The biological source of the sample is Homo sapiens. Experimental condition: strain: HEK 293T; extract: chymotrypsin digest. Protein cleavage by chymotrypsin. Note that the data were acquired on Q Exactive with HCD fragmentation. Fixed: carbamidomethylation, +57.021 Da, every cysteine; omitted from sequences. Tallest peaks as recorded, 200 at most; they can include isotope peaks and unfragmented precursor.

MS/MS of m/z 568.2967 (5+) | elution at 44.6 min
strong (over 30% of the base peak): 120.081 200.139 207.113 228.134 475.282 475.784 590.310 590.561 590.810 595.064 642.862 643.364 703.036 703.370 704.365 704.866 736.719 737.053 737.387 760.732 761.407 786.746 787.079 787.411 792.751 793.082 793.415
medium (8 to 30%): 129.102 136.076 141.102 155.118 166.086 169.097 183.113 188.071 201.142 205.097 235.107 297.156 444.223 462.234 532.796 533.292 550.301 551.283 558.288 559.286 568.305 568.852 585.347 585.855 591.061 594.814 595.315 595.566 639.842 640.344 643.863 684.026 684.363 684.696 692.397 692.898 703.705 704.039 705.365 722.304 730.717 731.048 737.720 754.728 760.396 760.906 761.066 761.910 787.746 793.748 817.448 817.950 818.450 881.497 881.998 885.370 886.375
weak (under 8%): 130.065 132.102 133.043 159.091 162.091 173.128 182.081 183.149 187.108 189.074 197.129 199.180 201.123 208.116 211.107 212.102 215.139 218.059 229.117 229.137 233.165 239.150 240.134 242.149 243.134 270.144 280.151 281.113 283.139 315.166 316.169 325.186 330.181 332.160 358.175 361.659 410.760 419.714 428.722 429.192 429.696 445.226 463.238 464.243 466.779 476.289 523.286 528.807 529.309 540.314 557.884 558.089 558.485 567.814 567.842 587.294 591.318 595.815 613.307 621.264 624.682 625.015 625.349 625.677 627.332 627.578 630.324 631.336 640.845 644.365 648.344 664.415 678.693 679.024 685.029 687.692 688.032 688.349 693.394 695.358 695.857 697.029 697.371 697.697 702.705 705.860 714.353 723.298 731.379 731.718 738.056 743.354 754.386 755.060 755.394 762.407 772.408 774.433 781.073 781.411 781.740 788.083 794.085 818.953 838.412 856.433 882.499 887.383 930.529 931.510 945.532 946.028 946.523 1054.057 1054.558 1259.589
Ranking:
#1 NISFPATGCQKLIEVDDERKLRTF, 99%
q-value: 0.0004
Taxon: Homo sapiens
Precursor neutral mass: 2836.447 Da
Residues whose order the peaks leave open: N1-I2, K20-T23
Peak identities:
200.139 a2
475.282 y7^2
737.053 y18^3 isotope
736.719 y18^3
207.113 internal-SF-CO
793.082 y20^3 isotope
590.310 y9^2
703.036 y17^3
704.365 y11^2
703.370 y17^3 isotope
737.387 y18^3 2nd isotope
792.751 y20^3
590.810 y9^2 isotope
475.784 y7^2 isotope
793.415 y20^3 2nd isotope
228.134 b2
761.407 y19^3 3rd isotope
704.866 y11^2 isotope
760.732 y19^3 isotope
120.081 imm F
817.448 y13^2
760.396 y19^3
703.705 y17^3 2nd isotope
639.842 y10^2
444.223 b4-H2O
737.720 y18^3 3rd isotope
297.156 b3-H2O
817.950 y13^2 isotope
640.344 y10^2 isotope
761.066 y19^3 2nd isotope
183.113 internal-IS-H2O
684.363 y16^3 isotope
532.796 y8^2
141.102 internal-PA-CO
705.365 y11^2 2nd isotope
793.748 y20^3 3rd isotope
166.086 y1
684.026 y16^3
235.107 internal-SF
881.497 y14^2
704.039 y17^3 3rd isotope
818.450 y13^2 2nd isotope
169.097 internal-PA
462.234 b4
881.998 y14^2 isotope
684.696 y16^3 2nd isotope
201.142 a2 isotope
476.289 y7^2 2nd isotope
208.116 internal-SF-CO isotope
946.028 y15^2 isotope
410.760 y6^2
445.226 b4-H2O isotope
695.358 y11-H2O^2
640.845 y10^2 2nd isotope
695.857 y11-H2O^2 isotope
945.532 y15^2
201.123 internal-IS
630.324 b6
315.166 b3
882.499 y14^2 2nd isotope
270.144 internal-PAT
818.953 y13^2 3rd isotope
591.318 y9^2 2nd isotope
211.107 b2-NH3
133.043 imm C(cam)
946.523 y15^2 2nd isotope
243.134 internal-IE
173.128 internal-IS-CO
215.139 internal-IE-CO
229.137 b2 isotope
218.059 internal-GC
1054.558 y17^2 isotope
1054.057 y17^2
664.415 y5
685.029 y16^3 3rd isotope
463.238 b4 isotope
229.117 internal-EV
332.160 internal-SFP